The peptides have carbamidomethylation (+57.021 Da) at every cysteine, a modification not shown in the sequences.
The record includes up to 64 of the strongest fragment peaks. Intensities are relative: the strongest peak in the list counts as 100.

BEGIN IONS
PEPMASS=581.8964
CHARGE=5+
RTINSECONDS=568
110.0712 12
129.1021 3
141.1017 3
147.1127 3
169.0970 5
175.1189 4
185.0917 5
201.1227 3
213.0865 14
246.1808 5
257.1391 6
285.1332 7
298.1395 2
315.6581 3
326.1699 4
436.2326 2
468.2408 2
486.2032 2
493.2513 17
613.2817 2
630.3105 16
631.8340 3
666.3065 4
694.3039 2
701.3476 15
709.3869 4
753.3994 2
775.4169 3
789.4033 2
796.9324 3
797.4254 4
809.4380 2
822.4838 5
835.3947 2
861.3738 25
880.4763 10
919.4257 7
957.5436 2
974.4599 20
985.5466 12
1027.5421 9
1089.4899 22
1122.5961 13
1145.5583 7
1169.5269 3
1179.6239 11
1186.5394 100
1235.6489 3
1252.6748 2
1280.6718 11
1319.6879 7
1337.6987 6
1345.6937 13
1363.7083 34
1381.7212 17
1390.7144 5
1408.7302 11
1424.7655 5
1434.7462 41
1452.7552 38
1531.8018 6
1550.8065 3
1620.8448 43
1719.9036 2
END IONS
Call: RPVEQVLYHGTTAPAVPDICAHGFNR
Match confidence: very strong, 99%
Modifications: only the fixed ones
Chemical formula: C128H197N39O37S
Theoretical neutral mass: 2904.4453 Da
Matched intensity: 79%
Bond coverage: 18 of 25
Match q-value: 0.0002
Residues the ladder does not order: R1-L7, F24-N25
Fragment annotation: 175.1189 y1 | 436.2326 y3 | 493.2513 y4 | 630.3105 y5 | 315.6581 y5^2 | 701.3476 y6 | 861.3738 y7 | 974.4599 y8 | 1089.4899 y9 | 1186.5394 y10 | 822.4838 b7 | 985.5466 b8 | 1122.5961 b9 | 1179.6239 b10 | 1280.6718 b11 | 1381.7212 b12 | 1452.7552 b13 | 775.4169 b14^2 | 1620.8448 b15 | 1719.9036 b16 | 613.2817 y5-NH3 | 1169.5269 y10-NH3 | 631.8340 b11-H2O^2 | 1363.7083 b12-H2O | 1434.7462 b13-H2O | 1531.8018 b14-H2O | 957.5436 a8 | 1252.6748 a11 | 1424.7655 a13 | 141.1017 int AP-CO | 169.0970 int AP | 185.0917 int PD-CO | 213.0865 int PD | 326.1699 int PVE | 486.2032 int PDIC | 110.0712 H immonium

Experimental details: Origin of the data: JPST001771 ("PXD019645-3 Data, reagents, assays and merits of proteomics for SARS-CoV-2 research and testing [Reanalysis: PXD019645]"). Conditions of this sample: material: cells. Digestion: trypsin. Which instrument? Orbitrap Fusion Lumos.